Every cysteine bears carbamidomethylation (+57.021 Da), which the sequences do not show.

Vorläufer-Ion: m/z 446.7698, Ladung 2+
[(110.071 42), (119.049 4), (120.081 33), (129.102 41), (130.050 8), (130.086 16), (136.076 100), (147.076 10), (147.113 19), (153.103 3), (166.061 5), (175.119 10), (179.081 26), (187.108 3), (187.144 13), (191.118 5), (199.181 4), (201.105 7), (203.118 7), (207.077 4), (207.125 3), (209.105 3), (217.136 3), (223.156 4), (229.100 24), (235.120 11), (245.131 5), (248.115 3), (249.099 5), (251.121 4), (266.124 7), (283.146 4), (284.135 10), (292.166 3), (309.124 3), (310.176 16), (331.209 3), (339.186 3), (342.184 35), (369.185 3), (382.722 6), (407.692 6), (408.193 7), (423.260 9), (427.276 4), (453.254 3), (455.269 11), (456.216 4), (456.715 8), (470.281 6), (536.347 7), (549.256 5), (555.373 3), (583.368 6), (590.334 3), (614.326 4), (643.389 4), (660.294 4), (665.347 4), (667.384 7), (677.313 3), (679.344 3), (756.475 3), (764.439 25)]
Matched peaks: 147.11 [y1]; 310.18 [y2]; 423.26 [y3]; 536.35 [y4]; 667.38 [y5]; 764.44 [y6]; 382.72 [y6^2]; 470.28 [b4]; 583.37 [b5]; 129.10 [y1-H2O]; 130.09 [y1-NH3]; 292.17 [y2-H2O]; 339.19 [b3-H2O]; 453.25 [b4-NH3]; 342.18 [int. PMI]; 455.27 [int. PMII]; 136.08 [Y immonium]
Call: KPMIIYK
Probability correct: 99%
Molecular formula: C43H73N9O9S | Cleavages seen: 6 of 6 | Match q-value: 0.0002 | Protein match: Gelsolin (GSN, P06396) | Precursor neutral mass: 891.525 Da

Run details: Origin (species): Homo sapiens. Recorded for this sample: material: urine; method: Orbitrap Exploris 480, FAIMS 3 compensation voltages, 180 min gradient. Enzyme used for proteolysis: trypsin. These are HCD spectra.